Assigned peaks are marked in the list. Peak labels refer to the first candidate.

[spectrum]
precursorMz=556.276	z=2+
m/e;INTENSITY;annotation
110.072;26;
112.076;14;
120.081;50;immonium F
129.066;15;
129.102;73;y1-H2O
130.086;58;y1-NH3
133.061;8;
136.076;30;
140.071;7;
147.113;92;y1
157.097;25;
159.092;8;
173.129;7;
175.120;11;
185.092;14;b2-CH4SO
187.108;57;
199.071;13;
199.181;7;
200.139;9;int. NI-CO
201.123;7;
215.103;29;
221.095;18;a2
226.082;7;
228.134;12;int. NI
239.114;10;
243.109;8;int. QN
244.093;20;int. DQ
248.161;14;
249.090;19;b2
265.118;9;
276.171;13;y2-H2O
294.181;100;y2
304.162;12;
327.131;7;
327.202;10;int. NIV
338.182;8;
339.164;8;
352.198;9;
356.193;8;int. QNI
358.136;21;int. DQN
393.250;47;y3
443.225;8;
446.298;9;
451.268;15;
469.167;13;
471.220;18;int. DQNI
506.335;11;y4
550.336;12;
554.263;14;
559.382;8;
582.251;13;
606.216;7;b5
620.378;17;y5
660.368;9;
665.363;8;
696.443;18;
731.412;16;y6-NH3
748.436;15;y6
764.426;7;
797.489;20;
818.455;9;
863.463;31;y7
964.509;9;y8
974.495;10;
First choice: M[Oxidation]TDQNIVFK
Confidence: high
PTMs: oxidation on M1
Molecular formula: C48H78N12O16S
Theoretical neutral mass: 1110.5379 Da
Intensity explained: 57%
Observed mass: 1110.537 Da

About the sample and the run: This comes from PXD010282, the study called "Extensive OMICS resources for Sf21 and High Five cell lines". Species listed for the study: Spodoptera frugiperda and Trichoplusia ni. The digest was prepared with trypsin. Where isotope peaks gave a fragment's charge, it was converted to its singly charged m/z.